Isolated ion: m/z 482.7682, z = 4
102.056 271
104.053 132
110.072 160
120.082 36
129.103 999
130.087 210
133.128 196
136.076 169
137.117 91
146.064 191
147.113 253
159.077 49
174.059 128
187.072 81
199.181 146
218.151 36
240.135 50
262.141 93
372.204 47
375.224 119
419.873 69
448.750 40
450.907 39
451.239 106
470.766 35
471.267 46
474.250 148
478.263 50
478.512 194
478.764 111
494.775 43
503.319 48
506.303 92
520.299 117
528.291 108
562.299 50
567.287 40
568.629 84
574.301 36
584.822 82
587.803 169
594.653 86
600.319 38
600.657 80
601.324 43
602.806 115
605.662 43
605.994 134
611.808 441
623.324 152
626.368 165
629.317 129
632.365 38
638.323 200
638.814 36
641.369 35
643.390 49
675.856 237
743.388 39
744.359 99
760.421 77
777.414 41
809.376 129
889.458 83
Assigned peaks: immonium E = 102.056; y1-H2O = 129.103; y1-NH3 = 130.087; y1 = 147.113; a2 = 199.181; y2 = 262.141; y6-NH3++ = 372.204; y3 = 375.224; b8++ = 470.766; precursor-H2O++++ = 478.263; precursor-NH3++++ = 478.512; precursor-NH3++++ 13C = 478.764; y8++ = 494.775; y4 = 503.319; b9++ = 520.299; int. RNEK = 528.291; b10++ = 584.822; y10++ = 587.803; b15+++ = 594.653; y15+++ = 605.662; b5 = 626.368; y5 = 632.365; y6-NH3 = 743.388; y6 = 760.421; b13++ = 777.414; y7 = 889.458
Best hit: LIRNEKGEVEQEKLDK
Assignment confidence: 0.99
PTMs: none; Chemical formula: C82H142N24O29; Share of listed intensity explained: 48%; Bonds covered: 11 of 15; Protein: Plasma membrane calcium-transporting ATPase 4 (ATP2B4, P23634); Position in protein: 730-745; Species: Homo sapiens; Residues the ladder does not order: I2-E5, G7-E8

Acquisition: Sample: Homo sapiens. Sample conditions: extract: whole proteome; method: triplex SILAC (light/medium/heavy), basic reversed-phase fractionation, Q Exactive; silac mix: light DMSO, medium lenalidomide 1 uM, heavy lenalidomide 10 uM; fraction: 12. For digestion, trypsin was used. Spectra were acquired by HCD fragmentation.